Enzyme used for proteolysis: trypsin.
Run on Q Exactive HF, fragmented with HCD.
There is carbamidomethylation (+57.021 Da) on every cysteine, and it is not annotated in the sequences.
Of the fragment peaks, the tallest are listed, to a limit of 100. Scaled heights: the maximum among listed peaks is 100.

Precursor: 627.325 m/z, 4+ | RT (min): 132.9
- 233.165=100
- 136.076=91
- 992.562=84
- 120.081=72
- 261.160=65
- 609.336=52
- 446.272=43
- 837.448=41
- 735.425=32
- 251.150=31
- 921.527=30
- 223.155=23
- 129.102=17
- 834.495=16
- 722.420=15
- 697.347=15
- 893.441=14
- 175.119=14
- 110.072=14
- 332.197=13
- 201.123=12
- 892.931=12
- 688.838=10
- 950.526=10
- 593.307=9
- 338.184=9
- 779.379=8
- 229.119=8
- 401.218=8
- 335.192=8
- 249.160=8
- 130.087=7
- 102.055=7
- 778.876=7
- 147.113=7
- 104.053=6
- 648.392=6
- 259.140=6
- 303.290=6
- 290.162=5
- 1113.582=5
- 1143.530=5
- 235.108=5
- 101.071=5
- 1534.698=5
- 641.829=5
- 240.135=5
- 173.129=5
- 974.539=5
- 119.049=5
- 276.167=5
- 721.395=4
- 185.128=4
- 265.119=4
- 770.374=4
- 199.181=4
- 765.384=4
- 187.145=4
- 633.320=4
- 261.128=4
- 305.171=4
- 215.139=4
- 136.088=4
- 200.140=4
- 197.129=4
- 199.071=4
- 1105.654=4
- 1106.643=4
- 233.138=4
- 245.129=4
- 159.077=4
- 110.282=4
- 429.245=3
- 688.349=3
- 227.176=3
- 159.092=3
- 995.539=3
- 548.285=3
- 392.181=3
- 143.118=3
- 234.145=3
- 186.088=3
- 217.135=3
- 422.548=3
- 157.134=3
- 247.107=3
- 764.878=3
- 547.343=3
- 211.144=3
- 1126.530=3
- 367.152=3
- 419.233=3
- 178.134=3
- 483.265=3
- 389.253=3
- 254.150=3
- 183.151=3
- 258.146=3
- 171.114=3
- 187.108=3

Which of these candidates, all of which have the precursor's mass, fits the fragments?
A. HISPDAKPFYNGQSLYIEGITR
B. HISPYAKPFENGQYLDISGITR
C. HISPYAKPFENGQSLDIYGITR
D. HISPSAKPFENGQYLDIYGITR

HISPSAKPFENGQYLDIYGITR, choice D. b and y ions matched: 6 for A, 6 for B, 15 for C and 22 for D.

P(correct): 0.99
Peak assignments: 101.07 Q immonium, 102.06 E immonium, 110.07 H immonium, 120.08 F immonium, 136.08 Y immonium, 143.12 GI-CO internal, 159.08 SA internal, 171.11 GI internal, 173.13 IS-CO internal, 175.12 y1, 186.09 GQ internal, 187.15 IT-CO internal, 197.13 IT-H2O internal, 200.14 AK internal, 201.12 IS internal, 215.14 IT internal, 217.14 PF-CO internal, 223.16 a2, 229.12 LD internal, 233.14 b2-H2O, 245.13 PF internal, 251.15 b2, 259.14 y2-NH3, 276.17 y2, 305.17 y5 2+, 338.18 b3, 389.25 y3, 392.18 YLD internal, 401.22 b8-NH3 2+, 419.23 y7 2+, 422.55 b12 3+, 429.25 y4-NH3, 446.27 y4, 483.27 b9 2+, 593.31 b6, 609.34 y5, 633.32 b12 2+, 688.35 b13-H2O 2+, 688.84 b13-NH3 2+, 697.35 b13 2+, 721.40 b7, 722.42 y6, 770.37 b14-NH3 2+, 778.88 b14 2+, 779.38 b14 2+ 13C, 837.45 y7, 892.93 b16 2+, 893.44 y15 2+, 950.53 y8, 1113.58 y9
Probable second peptide in the scan: FLASVSTVLTSK [z=2] - 147.11 y1, 234.15 y2, 261.16 b2, 332.20 b3, 335.19 y3, 547.34 y5, 648.39 y6, 735.43 y7, 834.50 y8, 921.53 y9, 992.56 y10, 1105.65 y11